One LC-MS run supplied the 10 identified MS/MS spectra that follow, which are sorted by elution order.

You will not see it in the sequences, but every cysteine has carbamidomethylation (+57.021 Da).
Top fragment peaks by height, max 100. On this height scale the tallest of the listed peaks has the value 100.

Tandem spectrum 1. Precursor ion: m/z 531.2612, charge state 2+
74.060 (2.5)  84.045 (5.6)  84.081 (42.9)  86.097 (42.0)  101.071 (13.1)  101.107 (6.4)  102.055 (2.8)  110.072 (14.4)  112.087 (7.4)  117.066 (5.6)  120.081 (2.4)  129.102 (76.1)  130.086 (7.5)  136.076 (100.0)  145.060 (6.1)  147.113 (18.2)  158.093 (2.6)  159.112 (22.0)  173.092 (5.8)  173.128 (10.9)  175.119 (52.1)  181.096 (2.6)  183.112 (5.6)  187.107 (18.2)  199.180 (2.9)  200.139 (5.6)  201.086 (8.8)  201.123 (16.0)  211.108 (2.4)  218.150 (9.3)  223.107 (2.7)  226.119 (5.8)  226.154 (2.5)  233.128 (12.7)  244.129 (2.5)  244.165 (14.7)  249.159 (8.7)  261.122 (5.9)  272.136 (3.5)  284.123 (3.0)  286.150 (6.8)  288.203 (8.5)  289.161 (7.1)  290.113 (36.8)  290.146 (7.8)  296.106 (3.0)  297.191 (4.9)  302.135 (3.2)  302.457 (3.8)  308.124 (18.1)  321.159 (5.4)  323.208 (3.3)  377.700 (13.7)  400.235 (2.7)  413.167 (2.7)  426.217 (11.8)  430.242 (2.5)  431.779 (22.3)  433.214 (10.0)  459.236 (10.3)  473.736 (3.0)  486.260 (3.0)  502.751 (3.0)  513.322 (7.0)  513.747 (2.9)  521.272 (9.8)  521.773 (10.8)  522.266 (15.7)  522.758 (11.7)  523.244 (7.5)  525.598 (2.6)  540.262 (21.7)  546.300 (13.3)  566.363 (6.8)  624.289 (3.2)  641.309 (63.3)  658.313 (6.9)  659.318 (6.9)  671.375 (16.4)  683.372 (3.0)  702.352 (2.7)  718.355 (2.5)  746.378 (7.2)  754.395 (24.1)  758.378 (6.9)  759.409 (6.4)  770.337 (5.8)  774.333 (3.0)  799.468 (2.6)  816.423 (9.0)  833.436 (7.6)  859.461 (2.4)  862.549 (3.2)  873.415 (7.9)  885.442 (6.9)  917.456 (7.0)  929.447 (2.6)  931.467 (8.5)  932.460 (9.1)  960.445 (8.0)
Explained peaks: 175.12 -> y1; 289.16 -> y2; 426.22 -> y3; 540.26 -> y4; 641.31 -> y5; 321.16 -> y5++; 754.40 -> y6; 377.70 -> y6++; 917.46 -> y7; 459.24 -> y7++; 502.75 -> y8++; 145.06 -> b2; 308.12 -> b3; 158.09 -> y1-NH3; 272.14 -> y2-NH3; 624.29 -> y5-NH3; 290.11 -> b3-H2O; 117.07 -> a2; 74.06 -> imm. T; 86.10 -> imm. L/I; 110.07 -> imm. H; 112.09 -> imm. R-NH3; 136.08 -> imm. Y
Suggested sequence: GSYLTNHNR - high
Modifications: none; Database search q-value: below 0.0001; Measured neutral mass: 1060.508 Da; Order not shown by the fragments: none

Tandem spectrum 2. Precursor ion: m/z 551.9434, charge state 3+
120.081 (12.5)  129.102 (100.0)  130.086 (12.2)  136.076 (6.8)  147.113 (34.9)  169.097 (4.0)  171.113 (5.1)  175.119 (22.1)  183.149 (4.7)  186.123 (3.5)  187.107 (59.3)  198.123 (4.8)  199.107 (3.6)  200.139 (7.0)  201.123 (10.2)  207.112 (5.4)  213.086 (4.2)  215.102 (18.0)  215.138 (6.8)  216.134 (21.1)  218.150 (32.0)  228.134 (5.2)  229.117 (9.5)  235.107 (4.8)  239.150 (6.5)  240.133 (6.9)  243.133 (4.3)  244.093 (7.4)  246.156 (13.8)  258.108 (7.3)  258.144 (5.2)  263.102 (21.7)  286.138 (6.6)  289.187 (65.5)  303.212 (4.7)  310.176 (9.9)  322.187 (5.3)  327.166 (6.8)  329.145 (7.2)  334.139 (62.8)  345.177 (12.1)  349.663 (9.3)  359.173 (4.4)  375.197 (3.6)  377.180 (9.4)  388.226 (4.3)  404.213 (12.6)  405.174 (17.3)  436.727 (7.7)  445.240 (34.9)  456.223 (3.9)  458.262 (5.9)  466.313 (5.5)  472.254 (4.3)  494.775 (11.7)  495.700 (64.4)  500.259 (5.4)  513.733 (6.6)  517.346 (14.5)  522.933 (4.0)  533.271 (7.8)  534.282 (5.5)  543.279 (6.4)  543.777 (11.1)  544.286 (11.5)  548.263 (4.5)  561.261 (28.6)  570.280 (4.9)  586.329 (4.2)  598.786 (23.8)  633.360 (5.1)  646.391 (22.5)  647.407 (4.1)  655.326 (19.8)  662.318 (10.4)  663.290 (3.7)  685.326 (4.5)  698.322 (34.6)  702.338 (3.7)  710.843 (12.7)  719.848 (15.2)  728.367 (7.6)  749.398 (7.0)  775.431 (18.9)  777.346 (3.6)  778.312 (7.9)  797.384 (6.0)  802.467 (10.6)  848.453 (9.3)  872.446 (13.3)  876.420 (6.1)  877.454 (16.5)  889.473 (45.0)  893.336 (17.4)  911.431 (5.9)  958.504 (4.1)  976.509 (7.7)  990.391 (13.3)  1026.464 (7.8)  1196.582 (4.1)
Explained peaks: 175.12 -> y1; 246.16 -> y2; 375.20 -> y3; 561.26 -> y5; 698.32 -> y6; 349.66 -> y6++; 797.38 -> y7; 911.43 -> y8; 456.22 -> y8++; 1026.46 -> y9; 513.73 -> y9++; 570.28 -> y10++; 598.79 -> y11++; 655.33 -> y12++; 719.85 -> y13++; 522.93 -> y14+++; 216.13 -> b2; 345.18 -> b3; 458.26 -> b4; 258.14 -> b5++; 710.84 -> y13-H2O++; 198.12 -> b2-H2O; 199.11 -> b2-NH3; 327.17 -> b3-H2O; 286.14 -> GLD internal; 329.15 -> DNV internal
Suggested sequence: SKELGLDNVHGEEAR - high
Modifications: none; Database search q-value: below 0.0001; Measured neutral mass: 1652.808 Da; Order not shown by the fragments: G11-E12
Another precursor seems to contribute: KQTNPLFEK/2 at m/z 552.81, with 147.11 -> y1; 472.25 -> b4; 633.36 -> y5; 848.45 -> y7; 976.51 -> y8

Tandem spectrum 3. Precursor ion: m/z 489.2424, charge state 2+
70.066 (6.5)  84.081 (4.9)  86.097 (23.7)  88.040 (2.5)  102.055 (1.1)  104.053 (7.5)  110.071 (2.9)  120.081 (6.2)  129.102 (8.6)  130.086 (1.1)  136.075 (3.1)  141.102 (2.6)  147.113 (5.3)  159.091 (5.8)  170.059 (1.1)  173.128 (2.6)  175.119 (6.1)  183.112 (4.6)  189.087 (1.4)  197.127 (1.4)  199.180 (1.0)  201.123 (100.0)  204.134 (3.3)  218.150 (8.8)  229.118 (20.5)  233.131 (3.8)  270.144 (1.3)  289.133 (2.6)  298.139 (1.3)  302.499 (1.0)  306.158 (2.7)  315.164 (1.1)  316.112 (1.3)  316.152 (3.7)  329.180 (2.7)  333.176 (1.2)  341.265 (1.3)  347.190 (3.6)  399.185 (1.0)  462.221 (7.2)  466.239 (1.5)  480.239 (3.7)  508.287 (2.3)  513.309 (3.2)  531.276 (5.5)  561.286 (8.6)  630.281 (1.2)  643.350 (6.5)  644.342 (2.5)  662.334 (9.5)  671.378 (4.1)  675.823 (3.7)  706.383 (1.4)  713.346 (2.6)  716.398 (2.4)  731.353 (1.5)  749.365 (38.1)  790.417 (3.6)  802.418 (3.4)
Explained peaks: 147.11 -> y1; 218.15 -> y2; 347.19 -> y3; 462.22 -> y4; 561.29 -> y5; 662.33 -> y6; 749.37 -> y7; 229.12 -> b2; 316.15 -> b3; 129.10 -> y1-H2O; 130.09 -> y1-NH3; 329.18 -> y3-H2O; 731.35 -> y7-H2O; 298.14 -> b3-H2O; 399.19 -> b4-H2O; 88.04 -> a1; 201.12 -> a2; 480.24 -> p-H2O++; 189.09 -> ST internal; 316.11 -> DEA internal; 84.08 -> imm. K-NH3; 86.10 -> imm. L/I; 102.06 -> imm. E
Suggested sequence: DLSTVDEAK - high
Modifications: none; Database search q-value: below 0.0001; Measured neutral mass: 976.470 Da; Order not shown by the fragments: D1-L2
Another precursor seems to contribute: LSNRPAYMPTEGK/3 at m/z 488.58, with 204.13 -> y2; 315.16 -> b3; 333.18 -> y3; 531.28 -> y5; 802.42 -> b7

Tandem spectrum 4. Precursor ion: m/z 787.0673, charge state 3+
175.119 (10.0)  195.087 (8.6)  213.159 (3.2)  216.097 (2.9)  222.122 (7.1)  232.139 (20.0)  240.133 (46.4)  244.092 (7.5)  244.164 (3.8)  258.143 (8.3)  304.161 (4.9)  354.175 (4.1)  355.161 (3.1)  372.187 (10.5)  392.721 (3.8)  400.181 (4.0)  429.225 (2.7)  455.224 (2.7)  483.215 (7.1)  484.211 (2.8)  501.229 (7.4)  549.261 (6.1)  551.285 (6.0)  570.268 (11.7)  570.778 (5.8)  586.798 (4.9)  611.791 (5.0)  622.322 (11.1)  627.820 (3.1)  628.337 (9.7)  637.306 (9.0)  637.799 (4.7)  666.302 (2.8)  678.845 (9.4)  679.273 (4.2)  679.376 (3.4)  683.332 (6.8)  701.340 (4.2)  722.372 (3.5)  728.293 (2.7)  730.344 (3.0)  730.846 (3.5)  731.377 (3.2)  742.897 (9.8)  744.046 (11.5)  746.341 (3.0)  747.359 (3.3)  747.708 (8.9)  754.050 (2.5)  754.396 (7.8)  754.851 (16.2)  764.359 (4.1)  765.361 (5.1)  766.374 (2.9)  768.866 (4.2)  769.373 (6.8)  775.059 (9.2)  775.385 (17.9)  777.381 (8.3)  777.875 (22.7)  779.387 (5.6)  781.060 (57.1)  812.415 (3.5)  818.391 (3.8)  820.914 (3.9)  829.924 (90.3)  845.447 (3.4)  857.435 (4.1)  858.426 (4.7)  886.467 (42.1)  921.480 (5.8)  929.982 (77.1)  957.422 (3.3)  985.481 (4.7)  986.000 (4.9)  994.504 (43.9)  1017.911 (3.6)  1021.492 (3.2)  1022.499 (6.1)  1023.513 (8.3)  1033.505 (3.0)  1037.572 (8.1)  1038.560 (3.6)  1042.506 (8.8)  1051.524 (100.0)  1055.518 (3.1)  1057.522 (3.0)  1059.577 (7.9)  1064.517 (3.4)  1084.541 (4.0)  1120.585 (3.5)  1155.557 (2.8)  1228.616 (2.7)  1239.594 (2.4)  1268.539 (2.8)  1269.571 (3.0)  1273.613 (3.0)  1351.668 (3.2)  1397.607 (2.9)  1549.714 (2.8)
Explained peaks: 175.12 -> y1; 232.14 -> y2; 628.34 -> y6; 392.72 -> y7++; 551.29 -> y10++; 586.80 -> y11++; 622.32 -> y12++; 742.90 -> y14++; 829.92 -> y16++; 886.47 -> y17++; 929.98 -> y18++; 994.50 -> y19++; 1051.52 -> y20++; 744.05 -> y21+++; 258.14 -> b2; 372.19 -> b3; 501.23 -> b4; 701.34 -> b6; 1064.52 -> b20++; 1084.54 -> y10-NH3; 820.91 -> y16-H2O++; 240.13 -> b2-H2O; 354.18 -> b3-H2O; 355.16 -> b3-NH3; 483.22 -> b4-H2O; 683.33 -> b6-H2O; 1055.52 -> b20-H2O++; 781.06 -> p-H2O+++; 216.10 -> SQ internal; 244.09 -> NE internal
Suggested sequence: EKNESLSSQLAASTERPAVEGR - high
Modifications: none; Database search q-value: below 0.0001; Measured neutral mass: 2358.180 Da; Order not shown by the fragments: Q9-L10, S13-E15, P17-E20

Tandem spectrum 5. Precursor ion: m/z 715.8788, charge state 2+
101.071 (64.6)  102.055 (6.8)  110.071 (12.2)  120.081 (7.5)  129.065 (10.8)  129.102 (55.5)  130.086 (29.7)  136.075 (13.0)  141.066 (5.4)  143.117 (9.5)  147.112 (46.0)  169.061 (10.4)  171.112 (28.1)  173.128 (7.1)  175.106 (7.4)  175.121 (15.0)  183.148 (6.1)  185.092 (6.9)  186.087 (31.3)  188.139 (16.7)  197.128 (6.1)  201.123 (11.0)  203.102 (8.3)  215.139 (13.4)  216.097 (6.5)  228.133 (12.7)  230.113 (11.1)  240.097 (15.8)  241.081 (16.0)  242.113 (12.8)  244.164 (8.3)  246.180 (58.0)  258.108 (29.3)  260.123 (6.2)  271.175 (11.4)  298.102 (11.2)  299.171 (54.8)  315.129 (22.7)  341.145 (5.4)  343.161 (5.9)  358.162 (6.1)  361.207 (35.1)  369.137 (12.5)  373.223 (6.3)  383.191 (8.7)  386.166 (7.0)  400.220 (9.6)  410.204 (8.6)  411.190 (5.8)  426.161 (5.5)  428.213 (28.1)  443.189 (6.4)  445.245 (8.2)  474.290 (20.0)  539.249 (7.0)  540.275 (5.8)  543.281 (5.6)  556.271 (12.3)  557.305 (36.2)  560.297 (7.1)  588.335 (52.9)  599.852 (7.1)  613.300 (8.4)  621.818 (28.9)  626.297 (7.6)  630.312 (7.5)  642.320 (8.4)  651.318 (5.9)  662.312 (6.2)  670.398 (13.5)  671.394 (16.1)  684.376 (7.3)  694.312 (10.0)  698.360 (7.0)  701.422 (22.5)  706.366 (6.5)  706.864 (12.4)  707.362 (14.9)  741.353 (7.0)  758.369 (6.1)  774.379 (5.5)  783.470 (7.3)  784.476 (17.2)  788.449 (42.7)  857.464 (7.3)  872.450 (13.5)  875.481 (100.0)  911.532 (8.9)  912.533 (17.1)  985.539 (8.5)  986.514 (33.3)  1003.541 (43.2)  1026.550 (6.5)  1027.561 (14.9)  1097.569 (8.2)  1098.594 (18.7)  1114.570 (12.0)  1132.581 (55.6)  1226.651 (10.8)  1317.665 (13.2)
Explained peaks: 147.11 -> y1; 246.18 -> y2; 361.21 -> y3; 474.29 -> y4; 588.34 -> y5; 701.42 -> y6; 788.45 -> y7; 875.48 -> y8; 1003.54 -> y9; 1132.58 -> y10; 1317.67 -> y12; 171.11 -> b2; 299.17 -> b3; 428.21 -> b4; 556.27 -> b5; 129.10 -> y1-H2O; 130.09 -> y1-NH3; 857.46 -> y8-H2O; 986.51 -> y9-NH3; 1114.57 -> y10-H2O; 621.82 -> y11-H2O++; 410.20 -> b4-H2O; 411.19 -> b4-NH3; 539.25 -> b5-NH3; 143.12 -> a2; 271.18 -> a3; 400.22 -> a4; 706.86 -> p-H2O++; 707.36 -> p-NH3++; 173.13 -> SI-CO internal; 186.09 -> GQ internal; 201.12 -> SI internal; 216.10 -> QS internal; 228.13 -> IN internal; 230.11 -> QE-CO internal; 240.10 -> QE-H2O internal; 258.11 -> QE internal; 315.13 -> GQE internal; 343.16 -> NLD internal; 386.17 -> QEQ internal; 443.19 -> GQEQ internal; 101.07 -> imm. Q; 102.06 -> imm. E
Suggested sequence: LGQEQSSINLDVK - high
Modifications: none; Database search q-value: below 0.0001; Measured neutral mass: 1429.743 Da; Order not shown by the fragments: none
Another precursor seems to contribute: TTGAADGALLPSPTR/2 at m/z 714.38, with 203.10 -> b2; 260.12 -> b3; 557.31 -> y5; 758.37 -> b9; 783.47 -> y7; 911.53 -> y9; 1026.55 -> y10

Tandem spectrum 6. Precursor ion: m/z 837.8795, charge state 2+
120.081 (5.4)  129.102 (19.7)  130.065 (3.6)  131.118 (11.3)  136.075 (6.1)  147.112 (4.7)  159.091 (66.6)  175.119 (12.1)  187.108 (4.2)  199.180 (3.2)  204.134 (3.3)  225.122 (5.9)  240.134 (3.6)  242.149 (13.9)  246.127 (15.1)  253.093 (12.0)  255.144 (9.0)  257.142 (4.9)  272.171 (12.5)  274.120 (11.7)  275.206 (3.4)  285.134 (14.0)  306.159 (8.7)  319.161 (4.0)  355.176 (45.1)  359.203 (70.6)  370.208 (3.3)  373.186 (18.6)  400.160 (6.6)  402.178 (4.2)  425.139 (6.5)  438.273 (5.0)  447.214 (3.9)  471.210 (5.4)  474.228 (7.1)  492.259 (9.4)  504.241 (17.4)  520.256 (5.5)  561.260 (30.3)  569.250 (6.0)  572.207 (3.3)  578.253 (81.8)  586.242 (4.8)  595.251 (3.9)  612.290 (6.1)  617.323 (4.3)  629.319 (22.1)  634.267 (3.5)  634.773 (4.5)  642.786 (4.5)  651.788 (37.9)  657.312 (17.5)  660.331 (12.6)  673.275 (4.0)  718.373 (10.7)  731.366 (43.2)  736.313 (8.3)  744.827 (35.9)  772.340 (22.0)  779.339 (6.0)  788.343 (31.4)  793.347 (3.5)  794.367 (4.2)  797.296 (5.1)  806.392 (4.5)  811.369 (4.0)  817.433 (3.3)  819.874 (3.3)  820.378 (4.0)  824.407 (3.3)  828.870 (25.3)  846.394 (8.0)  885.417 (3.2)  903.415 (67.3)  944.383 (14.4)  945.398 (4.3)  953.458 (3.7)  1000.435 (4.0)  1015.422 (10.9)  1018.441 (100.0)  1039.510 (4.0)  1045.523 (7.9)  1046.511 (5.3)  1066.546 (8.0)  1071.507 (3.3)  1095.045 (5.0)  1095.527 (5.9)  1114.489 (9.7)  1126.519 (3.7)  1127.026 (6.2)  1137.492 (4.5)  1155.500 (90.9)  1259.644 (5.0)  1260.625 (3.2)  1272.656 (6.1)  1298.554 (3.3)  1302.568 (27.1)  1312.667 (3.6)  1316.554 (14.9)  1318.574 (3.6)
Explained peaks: 175.12 -> y1; 272.17 -> y2; 359.20 -> y3; 474.23 -> y4; 561.26 -> y5; 660.33 -> y6; 731.37 -> y7; 846.39 -> y8; 903.42 -> y9; 1018.44 -> y10; 1155.50 -> y11; 578.25 -> y11++; 1302.57 -> y12; 651.79 -> y12++; 744.83 -> y13++; 788.34 -> y14++; 187.11 -> b2; 373.19 -> b3; 520.26 -> b4; 657.31 -> b5; 772.34 -> b6; 944.38 -> b8; 1015.42 -> b9; 1114.49 -> b10; 1316.55 -> b12; 255.14 -> y2-NH3; 1000.44 -> y10-H2O; 1137.49 -> y11-H2O; 569.25 -> y11-H2O++; 642.79 -> y12-H2O++; 736.31 -> y13-NH3++; 779.34 -> y14-H2O++; 355.18 -> b3-H2O; 492.26 -> a4; 629.32 -> a5; 828.87 -> p-H2O++; 253.09 -> HD internal; 257.14 -> FH-CO internal; 274.12 -> SW internal; 285.13 -> FH internal; 400.16 -> FHD internal; 425.14 -> HDGD internal; 471.21 -> WFH internal; 586.24 -> WFHD internal; 120.08 -> imm. F; 159.09 -> imm. W
Suggested sequence: VSWFHDGDAVSDSPR - high
Modifications: none; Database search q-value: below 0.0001; Measured neutral mass: 1673.744 Da; Order not shown by the fragments: none
Another precursor seems to contribute: LQQFFNHHM(+15.99)FVLEQEEYKK/3 at m/z 837.74, with 147.11 -> y1; 242.15 -> b2; 275.21 -> y2; 370.21 -> b3; 438.27 -> y3; 953.46 -> y7; 1066.55 -> y8

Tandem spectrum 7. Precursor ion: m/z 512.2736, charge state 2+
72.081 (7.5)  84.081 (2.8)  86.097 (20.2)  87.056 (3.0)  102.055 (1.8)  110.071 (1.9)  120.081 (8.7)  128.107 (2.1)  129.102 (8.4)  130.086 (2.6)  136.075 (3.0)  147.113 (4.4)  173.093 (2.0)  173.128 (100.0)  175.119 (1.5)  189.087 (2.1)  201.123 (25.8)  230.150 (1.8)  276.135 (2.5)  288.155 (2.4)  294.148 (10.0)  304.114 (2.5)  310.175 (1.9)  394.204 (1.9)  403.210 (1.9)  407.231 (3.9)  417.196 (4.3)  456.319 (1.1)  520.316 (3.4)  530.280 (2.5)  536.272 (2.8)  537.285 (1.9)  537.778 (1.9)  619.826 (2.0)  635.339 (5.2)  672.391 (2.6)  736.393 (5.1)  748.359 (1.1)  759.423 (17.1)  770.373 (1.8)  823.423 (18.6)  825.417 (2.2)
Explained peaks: 147.11 -> y1; 294.15 -> y2; 407.23 -> y3; 520.32 -> y4; 635.34 -> y5; 736.39 -> y6; 823.42 -> y7; 201.12 -> b2; 288.16 -> b3; 129.10 -> y1-H2O; 130.09 -> y1-NH3; 230.15 -> y2-CH4SO; 276.14 -> y2-H2O; 456.32 -> y4-CH4SO; 672.39 -> y6-CH4SO; 759.42 -> y7-CH4SO; 403.21 -> y7-H2O++; 173.13 -> a2; 189.09 -> ST internal; 304.11 -> STD internal; 417.20 -> LSTD internal; 84.08 -> imm. K-NH3; 86.10 -> imm. L/I
Suggested sequence: SLSTDLLM(+15.99)K - high
Modifications: oxidation on M8; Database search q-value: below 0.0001; Measured neutral mass: 1022.533 Da; Order not shown by the fragments: S1-L2

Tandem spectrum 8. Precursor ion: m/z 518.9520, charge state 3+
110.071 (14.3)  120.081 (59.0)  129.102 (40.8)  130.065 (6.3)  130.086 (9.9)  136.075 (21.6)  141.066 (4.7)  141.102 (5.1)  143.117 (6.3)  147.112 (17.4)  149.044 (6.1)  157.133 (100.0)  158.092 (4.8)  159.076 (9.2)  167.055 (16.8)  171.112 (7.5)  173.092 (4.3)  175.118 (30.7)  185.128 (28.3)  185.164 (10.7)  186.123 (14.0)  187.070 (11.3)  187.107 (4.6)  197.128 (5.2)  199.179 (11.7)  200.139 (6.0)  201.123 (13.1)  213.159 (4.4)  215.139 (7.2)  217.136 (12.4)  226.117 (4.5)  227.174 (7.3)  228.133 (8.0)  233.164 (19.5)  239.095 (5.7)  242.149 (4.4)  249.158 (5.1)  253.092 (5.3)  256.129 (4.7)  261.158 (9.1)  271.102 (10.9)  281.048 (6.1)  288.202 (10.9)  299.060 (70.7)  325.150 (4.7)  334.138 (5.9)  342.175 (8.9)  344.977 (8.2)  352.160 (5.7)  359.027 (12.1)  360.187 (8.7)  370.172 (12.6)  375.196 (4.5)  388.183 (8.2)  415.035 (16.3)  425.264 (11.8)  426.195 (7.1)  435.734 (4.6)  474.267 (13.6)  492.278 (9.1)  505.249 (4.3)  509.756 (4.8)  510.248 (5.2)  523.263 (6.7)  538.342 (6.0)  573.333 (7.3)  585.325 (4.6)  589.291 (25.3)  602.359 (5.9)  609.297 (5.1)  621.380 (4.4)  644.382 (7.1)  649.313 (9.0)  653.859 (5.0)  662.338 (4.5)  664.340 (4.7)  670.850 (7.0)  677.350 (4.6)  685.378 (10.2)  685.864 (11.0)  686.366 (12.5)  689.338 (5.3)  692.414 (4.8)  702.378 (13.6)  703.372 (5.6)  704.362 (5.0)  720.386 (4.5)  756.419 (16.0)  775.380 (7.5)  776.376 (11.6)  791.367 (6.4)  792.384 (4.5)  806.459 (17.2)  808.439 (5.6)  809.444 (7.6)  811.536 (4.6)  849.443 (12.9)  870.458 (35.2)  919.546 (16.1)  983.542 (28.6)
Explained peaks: 175.12 -> y1; 288.20 -> y2; 425.26 -> y3; 538.34 -> y4; 756.42 -> y6; 435.73 -> y7++; 983.54 -> y8; 492.28 -> y8++; 585.33 -> y10++; 685.86 -> y13++; 185.13 -> b2; 242.15 -> b3; 685.38 -> b8; 870.46 -> b10; 158.09 -> y1-NH3; 621.38 -> y5-CH4SO; 692.41 -> y6-CH4SO; 806.46 -> y7-CH4SO; 919.55 -> y8-CH4SO; 653.86 -> y13-CH4SO++; 677.35 -> y13-NH3++; 157.13 -> a2; 228.13 -> LGG internal; 110.07 -> imm. H; 686.37 -> y13++ 13C
Suggested sequence: ALGGSSVINAM(+15.99)IHIR - high
Modifications: oxidation on M11; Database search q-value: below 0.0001; Measured neutral mass: 1553.834 Da; Order not shown by the fragments: A1-L2, G4-S5, S6-V7

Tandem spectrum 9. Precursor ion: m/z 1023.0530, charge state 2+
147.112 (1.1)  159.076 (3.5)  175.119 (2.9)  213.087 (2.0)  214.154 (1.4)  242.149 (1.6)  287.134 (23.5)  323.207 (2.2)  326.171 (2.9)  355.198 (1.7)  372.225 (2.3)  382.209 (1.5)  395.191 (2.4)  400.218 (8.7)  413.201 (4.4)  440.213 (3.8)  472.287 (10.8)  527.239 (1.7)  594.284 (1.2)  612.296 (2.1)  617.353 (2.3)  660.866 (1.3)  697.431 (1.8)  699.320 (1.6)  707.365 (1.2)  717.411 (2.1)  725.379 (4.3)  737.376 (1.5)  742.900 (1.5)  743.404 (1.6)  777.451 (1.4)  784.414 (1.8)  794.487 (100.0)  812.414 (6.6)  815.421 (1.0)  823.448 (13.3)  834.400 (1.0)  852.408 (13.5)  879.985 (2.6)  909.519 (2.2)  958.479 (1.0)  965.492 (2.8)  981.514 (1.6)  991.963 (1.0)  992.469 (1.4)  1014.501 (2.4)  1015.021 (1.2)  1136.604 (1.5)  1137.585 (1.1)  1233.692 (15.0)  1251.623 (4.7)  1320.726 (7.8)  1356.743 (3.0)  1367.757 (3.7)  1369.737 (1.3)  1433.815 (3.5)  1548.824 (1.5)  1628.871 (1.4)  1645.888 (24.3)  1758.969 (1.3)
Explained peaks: 175.12 -> y1; 472.29 -> y4; 697.43 -> y6; 794.49 -> y7; 909.52 -> y8; 1233.69 -> y11; 617.35 -> y11++; 1320.73 -> y12; 660.87 -> y12++; 1433.82 -> y13; 717.41 -> y13++; 1548.82 -> y14; 1645.89 -> y15; 823.45 -> y15++; 1758.97 -> y16; 879.99 -> y16++; 159.08 -> b2; 287.13 -> b3; 400.22 -> b4; 612.30 -> b6; 725.38 -> b7; 812.41 -> b8; 1136.60 -> b11; 1251.62 -> b12; 1628.87 -> y15-NH3; 382.21 -> b4-H2O; 594.28 -> b6-H2O; 707.37 -> b7-H2O; 372.23 -> a4; 784.41 -> a8; 213.09 -> PD internal; 214.15 -> QL-CO internal; 242.15 -> QL internal; 323.21 -> PPK internal; 326.17 -> LPD internal; 413.20 -> PDLS internal; 440.21 -> PNLD internal
Suggested sequence: SAQLPDLSPNLDPPKPSIR - high
Modifications: none; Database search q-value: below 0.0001; Measured neutral mass: 2044.091 Da; Order not shown by the fragments: S1-A2, P9-L11, P14-K15, P16-I18

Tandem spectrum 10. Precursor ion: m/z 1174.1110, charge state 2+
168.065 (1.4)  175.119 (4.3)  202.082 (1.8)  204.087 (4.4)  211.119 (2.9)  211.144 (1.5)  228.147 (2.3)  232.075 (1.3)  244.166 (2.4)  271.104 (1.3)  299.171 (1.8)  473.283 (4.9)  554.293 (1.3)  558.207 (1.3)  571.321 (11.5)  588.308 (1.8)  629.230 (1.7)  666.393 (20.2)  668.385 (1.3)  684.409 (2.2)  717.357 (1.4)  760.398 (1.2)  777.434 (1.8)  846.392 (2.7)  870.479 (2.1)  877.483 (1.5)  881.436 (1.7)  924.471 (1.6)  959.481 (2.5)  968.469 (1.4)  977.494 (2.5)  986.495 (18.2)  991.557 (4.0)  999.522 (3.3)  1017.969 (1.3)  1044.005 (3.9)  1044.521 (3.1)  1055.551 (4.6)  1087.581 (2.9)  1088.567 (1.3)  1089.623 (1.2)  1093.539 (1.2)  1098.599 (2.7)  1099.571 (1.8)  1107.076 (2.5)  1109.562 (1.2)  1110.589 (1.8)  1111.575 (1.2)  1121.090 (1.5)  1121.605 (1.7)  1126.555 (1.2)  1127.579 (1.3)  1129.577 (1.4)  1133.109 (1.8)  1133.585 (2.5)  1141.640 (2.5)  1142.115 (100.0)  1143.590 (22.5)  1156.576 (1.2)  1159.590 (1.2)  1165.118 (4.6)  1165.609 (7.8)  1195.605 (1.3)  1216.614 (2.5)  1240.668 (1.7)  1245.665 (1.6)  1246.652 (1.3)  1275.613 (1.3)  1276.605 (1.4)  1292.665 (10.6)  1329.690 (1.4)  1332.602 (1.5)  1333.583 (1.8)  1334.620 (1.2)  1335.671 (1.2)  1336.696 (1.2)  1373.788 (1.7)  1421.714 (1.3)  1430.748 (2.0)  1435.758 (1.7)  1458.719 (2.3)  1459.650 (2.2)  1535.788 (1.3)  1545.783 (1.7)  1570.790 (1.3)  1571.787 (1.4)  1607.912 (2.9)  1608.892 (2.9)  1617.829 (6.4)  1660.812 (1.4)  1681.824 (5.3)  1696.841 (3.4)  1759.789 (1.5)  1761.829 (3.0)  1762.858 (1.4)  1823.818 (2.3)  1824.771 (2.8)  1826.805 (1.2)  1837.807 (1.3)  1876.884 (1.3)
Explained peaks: 175.12 -> y1; 777.43 -> y7; 1195.61 -> y11; 1292.67 -> y12; 1421.71 -> y13; 1681.82 -> y15; 228.15 -> b2; 666.39 -> b6; 1055.55 -> b9; 1336.70 -> b12; 1570.79 -> b14; 760.40 -> y7-NH3; 1617.83 -> y15-CH4SO; 1129.58 -> y20-H2O++; 211.12 -> b2-NH3; 991.56 -> b9-CH4SO; 1435.76 -> b13-CH4SO; 1142.12 -> p-CH4SO++; 1165.12 -> p-H2O++; 1165.61 -> p-NH3++; 1571.79 -> b14 13C
Suggested sequence: ARPLLDM(+15.99)LEPSPYAPISAFSR - fairly high
Modifications: oxidation on M7; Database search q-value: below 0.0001; Measured neutral mass: 2346.207 Da; Order not shown by the fragments: A1-R2, P3-D6, M7-L8, S11-P12, Y13-A14, P15-S20

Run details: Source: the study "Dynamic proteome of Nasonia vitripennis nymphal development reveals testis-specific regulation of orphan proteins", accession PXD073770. The sample was sourced from Nasonia vitripennis. Digestion: trypsin. Source instrument: Q Exactive HF.